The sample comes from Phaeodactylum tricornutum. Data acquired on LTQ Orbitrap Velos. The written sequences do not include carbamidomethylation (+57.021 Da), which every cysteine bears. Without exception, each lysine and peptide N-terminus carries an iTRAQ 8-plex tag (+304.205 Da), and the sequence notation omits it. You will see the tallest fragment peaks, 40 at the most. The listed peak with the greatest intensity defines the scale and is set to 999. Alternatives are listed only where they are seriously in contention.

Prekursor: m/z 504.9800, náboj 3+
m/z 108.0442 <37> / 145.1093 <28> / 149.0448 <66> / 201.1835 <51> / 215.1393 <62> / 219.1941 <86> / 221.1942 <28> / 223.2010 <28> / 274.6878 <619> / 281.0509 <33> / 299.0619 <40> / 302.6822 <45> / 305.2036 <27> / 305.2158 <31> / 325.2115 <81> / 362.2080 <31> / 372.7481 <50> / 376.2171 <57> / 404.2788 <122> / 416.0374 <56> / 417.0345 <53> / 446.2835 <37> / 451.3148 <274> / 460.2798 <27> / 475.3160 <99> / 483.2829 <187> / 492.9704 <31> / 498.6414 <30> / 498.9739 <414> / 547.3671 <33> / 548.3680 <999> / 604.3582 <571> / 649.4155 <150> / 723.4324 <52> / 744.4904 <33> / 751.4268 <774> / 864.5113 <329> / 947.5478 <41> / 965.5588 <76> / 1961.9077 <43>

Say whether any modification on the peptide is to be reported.
Nope.

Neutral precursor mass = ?
Subtract 1.00728 from the m/z and multiply the result by 3: 1511.918 Da.

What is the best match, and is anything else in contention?
VAEFLTPK (confidence 99%)

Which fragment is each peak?
- int. LT, 215.1393
- y2++, 274.6878
- tag ion, 305.2158
- y3++, 325.2115
- int. FLT, 362.2080
- y4-H2O++, 372.7481
- b1, 404.2788
- y5-H2O++, 446.2835
- y1, 451.3148
- b2, 475.3160
- parent-H2O+++, 498.9739
- y2, 548.3680
- b3, 604.3582
- y3, 649.4155
- a4, 723.4324
- y4-H2O, 744.4904
- b4, 751.4268
- b5, 864.5113
- b6-H2O, 947.5478
- b6, 965.5588

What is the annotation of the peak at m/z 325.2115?
The identity of the m/z 325.2115 peak is y3++: the last 3 residues (TPK), charge 2+.

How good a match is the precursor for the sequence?
The theoretical value, m/z 504.9797, yields a relative error of +0.6 ppm.

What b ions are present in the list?
b1, b2, b3, b4, b5 and b6.